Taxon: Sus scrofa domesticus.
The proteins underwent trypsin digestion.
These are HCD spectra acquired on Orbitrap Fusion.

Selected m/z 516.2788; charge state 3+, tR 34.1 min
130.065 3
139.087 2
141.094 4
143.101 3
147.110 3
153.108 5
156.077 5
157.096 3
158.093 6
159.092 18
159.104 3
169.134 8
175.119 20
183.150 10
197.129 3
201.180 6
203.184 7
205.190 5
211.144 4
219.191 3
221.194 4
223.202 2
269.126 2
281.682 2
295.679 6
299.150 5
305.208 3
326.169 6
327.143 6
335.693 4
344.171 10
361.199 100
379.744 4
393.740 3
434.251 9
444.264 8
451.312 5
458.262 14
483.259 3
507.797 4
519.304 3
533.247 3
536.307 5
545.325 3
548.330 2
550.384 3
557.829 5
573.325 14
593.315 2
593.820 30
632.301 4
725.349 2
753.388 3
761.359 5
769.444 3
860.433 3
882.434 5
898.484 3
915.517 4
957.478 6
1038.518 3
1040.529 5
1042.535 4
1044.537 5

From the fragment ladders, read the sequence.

With a charge of 3+, the precursor at m/z 516.2788 amounts to 1545.815 Da as a neutral molecule.

y series read C-terminus first; origin at water plus a proton (19.018):
y1 175.119: +156.101 = R
y2 361.199: +186.080 = W
y4 533.247: +172.048 = a gap that may be D + G (this step gives no order)
y6 761.359: +228.112 = a gap that may be D + L/I, or E + V, or M + P (this step gives no order)
y7 860.433: +99.074 = V
y8 957.478: +97.045 = P
Intact peptide (MH+) less the final y ion: 589.34 = a gap that may be E + R, or V + W, after taking off the terminal +304.21 (this step gives no order)

The b series goes from the N-terminus, and its starting value is a proton (1.007):
b1 434.251: +433.244 = E with the terminal +304.21
b? 915.517: +481.266 = unidentified residues

Given the precursor mass, the b ion at 434.251 and the y ion at 957.478 break bonds that are 156.10 apart: R
Given the precursor mass, the b ion at 915.517 and the y ion at 761.359 break bonds that are 129.05 apart: E
Given the precursor mass, the b ion at 915.517 and the y ion at 533.247 break bonds that are 99.07 apart: V

These steps get as far as (itraq8)-ERPVEV{172.048}WR, leaving the gaps open.

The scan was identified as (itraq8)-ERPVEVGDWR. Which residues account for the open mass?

172.048 = GD (calculated 172.048)
Its calculated mass is 1545.821 Da, and the precursor gives 1545.815.

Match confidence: near certain
Matched peaks: int. VG at 157.096, y1-NH3 at 158.093, imm(W) at 159.092, int. PV-CO at 169.134, y1 at 175.119, int. PV at 197.129, b2++ at 295.679, int. PVE at 326.169, b3-NH3++ at 335.693, y2-NH3 at 344.171, y2 at 361.199, b4++ at 393.740, b1 at 434.251, b5++ at 458.262, b6++ at 507.797, y4 at 533.247, b7++ at 536.307, b2-NH3 at 573.325, b8++ at 593.820, y6 at 761.359, b4-NH3 at 769.444, y7 at 860.433, b5-NH3 at 898.484, b5 at 915.517, y8 at 957.478